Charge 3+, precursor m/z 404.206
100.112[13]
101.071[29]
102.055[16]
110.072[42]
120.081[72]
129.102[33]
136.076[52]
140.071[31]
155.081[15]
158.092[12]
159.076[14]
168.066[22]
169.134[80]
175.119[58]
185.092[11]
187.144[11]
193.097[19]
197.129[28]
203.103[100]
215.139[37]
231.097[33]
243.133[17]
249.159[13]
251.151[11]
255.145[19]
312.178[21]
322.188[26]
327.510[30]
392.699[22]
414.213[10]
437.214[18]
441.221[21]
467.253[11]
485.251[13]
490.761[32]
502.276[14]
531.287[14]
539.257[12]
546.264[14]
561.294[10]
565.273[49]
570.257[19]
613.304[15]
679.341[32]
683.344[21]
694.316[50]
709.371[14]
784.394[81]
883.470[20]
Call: TEPVTLEHER (0.99)
Mods: none | Calculated mass: 1209.5990 Da | Explained intensity: 37% | Bond coverage: 7 of 9 | Protein: Lysophosphatidylserine lipase ABHD12 (Abhd12, Q99LR1) | Position in protein: 5-14 | Observed mass: 1209.596 Da
Peak labels:
imm. E 102.06
imm. H 110.07
y1-NH3 158.09
y1 175.12
a2 203.10
b2 231.10
y8^3 327.51
y6^2 392.70
y3 441.22
y8^2 490.76
y4 570.26
y5 683.34
y6 784.39
y7 883.47

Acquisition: The sample was sourced from Mus musculus. Enzymatic digestion was performed using trypsin. Spectrometer: Q Exactive.